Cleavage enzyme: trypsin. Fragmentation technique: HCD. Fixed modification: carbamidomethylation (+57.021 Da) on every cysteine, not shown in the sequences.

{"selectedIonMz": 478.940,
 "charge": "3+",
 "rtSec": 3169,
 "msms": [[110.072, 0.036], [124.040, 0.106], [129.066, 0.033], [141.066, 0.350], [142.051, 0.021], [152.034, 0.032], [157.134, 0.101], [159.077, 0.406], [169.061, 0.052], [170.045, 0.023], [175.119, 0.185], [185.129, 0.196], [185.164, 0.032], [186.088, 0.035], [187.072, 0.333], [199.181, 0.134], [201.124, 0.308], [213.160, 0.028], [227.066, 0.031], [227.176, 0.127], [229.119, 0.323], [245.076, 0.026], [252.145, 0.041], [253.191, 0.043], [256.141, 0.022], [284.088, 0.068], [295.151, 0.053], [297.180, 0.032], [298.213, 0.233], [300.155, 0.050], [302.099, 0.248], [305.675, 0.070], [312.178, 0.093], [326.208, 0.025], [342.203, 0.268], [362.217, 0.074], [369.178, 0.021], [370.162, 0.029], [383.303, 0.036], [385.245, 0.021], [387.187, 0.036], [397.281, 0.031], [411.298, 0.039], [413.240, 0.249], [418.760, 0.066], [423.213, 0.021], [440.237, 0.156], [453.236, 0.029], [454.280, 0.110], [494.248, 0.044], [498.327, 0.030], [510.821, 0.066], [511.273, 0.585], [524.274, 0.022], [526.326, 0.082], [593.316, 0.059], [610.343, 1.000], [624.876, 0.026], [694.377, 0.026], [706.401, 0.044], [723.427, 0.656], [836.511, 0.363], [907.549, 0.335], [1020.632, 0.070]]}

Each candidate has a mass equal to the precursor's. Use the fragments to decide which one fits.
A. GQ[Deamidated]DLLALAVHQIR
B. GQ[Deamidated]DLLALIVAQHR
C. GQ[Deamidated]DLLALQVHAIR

B: GQ[Deamidated]DLLALIVAQHR. How many b and y ions does each candidate match? 12 for A, 18 for B and 12 for C.

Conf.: 0.99
Ions assigned:
m/z 610.34: y5
m/z 723.43: y6
m/z 511.27: y4
m/z 159.08: a2
m/z 836.51: y7
m/z 907.55: y8
m/z 187.07: b2
m/z 229.12: int(DL)
m/z 201.12: int(DL-CO)
m/z 342.20: int(DLL)
m/z 413.24: int(DLLA)
m/z 302.10: b3
m/z 298.21: int(LLA)
m/z 185.13: int(LA)
m/z 175.12: y1
m/z 440.24: y3
m/z 199.18: int(LL-CO)
m/z 227.18: int(LL)
m/z 454.28: y8^2
m/z 157.13: int(LA-CO)
m/z 312.18: y2
m/z 362.22: y6^2
m/z 305.68: y5^2
m/z 1020.63: y9
m/z 284.09: b3-H2O
m/z 418.76: y7^2
m/z 510.82: y9^2
m/z 593.32: y5-NH3
m/z 295.15: y2-NH3
m/z 169.06: b2-H2O
m/z 494.25: y4-NH3
m/z 706.40: y6-NH3
m/z 411.30: int(LLAL)
m/z 110.07: imm. H
m/z 185.16: int(IV-CO)
m/z 397.28: int(ALIV)
m/z 213.16: int(IV)
m/z 245.08: int(Q[Deamidated]D)
m/z 624.88: y11^2
m/z 694.38: b7-H2O
m/z 170.05: b2-NH3
m/z 256.14: y4^2
m/z 423.21: y3-NH3